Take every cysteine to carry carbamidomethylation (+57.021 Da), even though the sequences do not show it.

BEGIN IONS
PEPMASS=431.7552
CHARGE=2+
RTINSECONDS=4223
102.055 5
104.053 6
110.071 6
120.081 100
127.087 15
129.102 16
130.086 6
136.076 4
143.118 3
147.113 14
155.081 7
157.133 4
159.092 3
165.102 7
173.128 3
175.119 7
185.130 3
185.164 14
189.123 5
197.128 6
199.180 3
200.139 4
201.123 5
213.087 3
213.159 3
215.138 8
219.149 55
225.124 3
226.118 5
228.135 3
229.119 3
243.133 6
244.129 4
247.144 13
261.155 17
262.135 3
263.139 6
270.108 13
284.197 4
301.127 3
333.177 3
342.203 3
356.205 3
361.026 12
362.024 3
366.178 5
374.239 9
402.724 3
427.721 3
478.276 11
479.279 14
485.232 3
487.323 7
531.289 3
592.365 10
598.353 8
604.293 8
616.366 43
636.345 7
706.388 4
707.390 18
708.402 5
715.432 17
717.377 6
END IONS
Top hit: FVELLNK (very strong, 98%)
Elemental formula: C41H67N9O11
Theoretical neutral mass: 861.4960 Da
Observed mass: 861.496 Da
Labelled peaks: {"imm. E": 102.06, "imm. F": 120.08, "y1-18": 129.10, "y1-17": 130.09, "y1": 147.11, "int(LN-28)": 200.14, "int(VE-28)": 201.12, "int(EL-28)": 215.14, "a2": 219.15, "int(EL-18)": 225.12, "int(LN)": 228.14, "int(VE)": 229.12, "int(EL)": 243.13, "y2-17": 244.13, "b2": 247.14, "y2": 261.16, "int(VEL)": 342.20, "y3": 374.24, "y4": 487.32, "y5-18": 598.35, "y5": 616.37, "y6": 715.43}

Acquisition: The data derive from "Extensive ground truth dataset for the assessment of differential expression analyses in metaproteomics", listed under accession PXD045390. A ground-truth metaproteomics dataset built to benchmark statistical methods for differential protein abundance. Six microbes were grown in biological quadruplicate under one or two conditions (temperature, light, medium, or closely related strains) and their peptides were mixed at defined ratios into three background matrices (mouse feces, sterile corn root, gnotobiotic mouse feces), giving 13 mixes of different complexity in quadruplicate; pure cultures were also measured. The digestion used trypsin. Fragmentation was carried out by HCD, with Orbitrap Exploris 480 as the instrument.